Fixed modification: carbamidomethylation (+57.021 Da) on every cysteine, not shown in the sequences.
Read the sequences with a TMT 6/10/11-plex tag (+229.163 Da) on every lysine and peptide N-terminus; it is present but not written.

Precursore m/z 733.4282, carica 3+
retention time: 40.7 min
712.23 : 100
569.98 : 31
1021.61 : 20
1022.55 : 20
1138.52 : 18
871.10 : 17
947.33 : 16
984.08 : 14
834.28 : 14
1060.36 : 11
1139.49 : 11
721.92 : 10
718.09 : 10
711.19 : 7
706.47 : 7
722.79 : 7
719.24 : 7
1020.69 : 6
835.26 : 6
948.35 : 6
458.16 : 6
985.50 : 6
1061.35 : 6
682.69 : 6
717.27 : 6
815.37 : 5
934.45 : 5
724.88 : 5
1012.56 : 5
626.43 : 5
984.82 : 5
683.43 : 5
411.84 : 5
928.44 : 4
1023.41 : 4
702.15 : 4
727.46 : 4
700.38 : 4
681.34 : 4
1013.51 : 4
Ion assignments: 458.16 [y4], 815.37 [y5], 928.44 [y6], 1138.52 [y8], 569.98 [y8++], 626.43 [y9++], 834.28 [b5], 947.33 [b6], 1060.36 [b7], 871.10 [b11++], 984.08 [b13++], 1012.56 [b14++], 835.26 [b5 M+1], 948.35 [b6 M+1], 1061.35 [b7 M+1]
Likeliest peptide: DVCTELLPLIKPQ(deam)GR (95%)
PTMs: deamidation on Q13
Chemical formula: C92[13C]8H170N22[15N]2O28S
Calculated mass: 2197.2546 Da
From protein: Carbonyl reductase [NADPH] 1 (CBR1, P16152)
Taxon: Homo sapiens
Residues the ladder does not order: D1-E5, P8-L9, P12-Q13

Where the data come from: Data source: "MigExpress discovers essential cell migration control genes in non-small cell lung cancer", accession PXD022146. The analysed material came from Homo sapiens. Sample details: material: cultured cells (cell lysate); medium: RPMI with 10% FBS. The digest was prepared with trypsin. MS instrument: Orbitrap Fusion Lumos | fragmentation: CID. Fragments were measured at unit resolution, so match them within 0.5 m/z.